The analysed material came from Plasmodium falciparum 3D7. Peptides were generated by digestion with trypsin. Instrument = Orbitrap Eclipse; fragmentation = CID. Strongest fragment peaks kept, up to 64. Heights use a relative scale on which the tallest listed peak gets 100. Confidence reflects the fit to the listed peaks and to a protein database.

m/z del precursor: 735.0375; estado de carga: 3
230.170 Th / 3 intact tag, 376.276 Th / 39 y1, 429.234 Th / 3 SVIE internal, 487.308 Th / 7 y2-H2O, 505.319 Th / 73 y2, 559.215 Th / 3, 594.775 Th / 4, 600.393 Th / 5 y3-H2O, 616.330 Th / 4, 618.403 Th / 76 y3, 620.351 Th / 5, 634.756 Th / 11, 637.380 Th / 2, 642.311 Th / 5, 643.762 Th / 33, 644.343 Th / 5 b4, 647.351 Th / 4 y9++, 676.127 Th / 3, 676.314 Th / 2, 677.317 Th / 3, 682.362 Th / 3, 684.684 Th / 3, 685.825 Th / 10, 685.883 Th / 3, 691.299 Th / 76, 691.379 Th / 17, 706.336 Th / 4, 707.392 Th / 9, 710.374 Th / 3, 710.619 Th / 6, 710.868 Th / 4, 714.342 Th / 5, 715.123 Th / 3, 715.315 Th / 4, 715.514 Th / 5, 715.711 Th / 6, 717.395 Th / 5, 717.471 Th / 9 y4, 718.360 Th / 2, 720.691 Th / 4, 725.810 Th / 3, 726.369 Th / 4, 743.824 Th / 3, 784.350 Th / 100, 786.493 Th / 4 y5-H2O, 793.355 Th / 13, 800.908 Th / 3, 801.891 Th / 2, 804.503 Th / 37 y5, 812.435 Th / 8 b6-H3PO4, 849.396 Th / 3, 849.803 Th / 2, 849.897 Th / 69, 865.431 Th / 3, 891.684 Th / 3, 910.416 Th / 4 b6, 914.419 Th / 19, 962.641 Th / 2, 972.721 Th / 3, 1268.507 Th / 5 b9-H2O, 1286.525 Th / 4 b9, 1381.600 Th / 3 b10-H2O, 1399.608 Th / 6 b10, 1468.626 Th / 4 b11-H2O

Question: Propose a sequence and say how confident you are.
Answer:
  [TMT6plex]-ADDIS[Phospho]VC[Carbamidomethyl]DTISVIEK[TMT6plex] - 99%

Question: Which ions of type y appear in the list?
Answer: y1, y2, y3, y4, y5 and y9.

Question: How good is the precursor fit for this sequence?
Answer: The calculated m/z is 735.0372, so the error is +0.5 ppm.

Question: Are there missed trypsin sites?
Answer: The peptide contains none.